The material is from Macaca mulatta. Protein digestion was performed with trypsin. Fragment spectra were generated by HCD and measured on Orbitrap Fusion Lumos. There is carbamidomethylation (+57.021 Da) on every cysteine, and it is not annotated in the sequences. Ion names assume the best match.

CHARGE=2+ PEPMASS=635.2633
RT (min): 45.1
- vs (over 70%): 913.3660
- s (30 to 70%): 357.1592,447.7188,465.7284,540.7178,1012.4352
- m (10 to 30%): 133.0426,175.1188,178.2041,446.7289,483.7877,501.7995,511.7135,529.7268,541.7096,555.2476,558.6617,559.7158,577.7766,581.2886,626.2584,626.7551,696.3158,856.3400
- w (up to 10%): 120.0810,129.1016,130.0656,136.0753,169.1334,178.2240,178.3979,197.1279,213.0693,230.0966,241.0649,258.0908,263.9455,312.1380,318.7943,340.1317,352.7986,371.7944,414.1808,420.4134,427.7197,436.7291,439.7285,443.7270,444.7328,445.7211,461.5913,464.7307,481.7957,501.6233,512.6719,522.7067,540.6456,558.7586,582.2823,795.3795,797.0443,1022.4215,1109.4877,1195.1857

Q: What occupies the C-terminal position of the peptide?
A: Arginine, R.

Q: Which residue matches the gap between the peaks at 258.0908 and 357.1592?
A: Subtraction gives 99.0684, which matches the residue mass of valine (V) (99.0684).

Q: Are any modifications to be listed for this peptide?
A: The answer is no.

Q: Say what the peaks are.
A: Imm-F = 120.08 | a1 = 133.04 | int(PV-CO) = 169.13 | y1 = 175.12 | int(PV) = 197.13 | a2 = 230.10 | b2 = 258.09 | b3 = 357.16 | b4 = 414.18 | y9++ = 555.25 | y4 = 581.29 | prec-H2O++ = 626.26 | prec-NH3++ = 626.76 | y5 = 696.32 | y6 = 856.34 | y7 = 913.37 | y8 = 1012.44 | y9 = 1109.49

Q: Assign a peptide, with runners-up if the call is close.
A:
1) CPVGCDCFVR [0.99]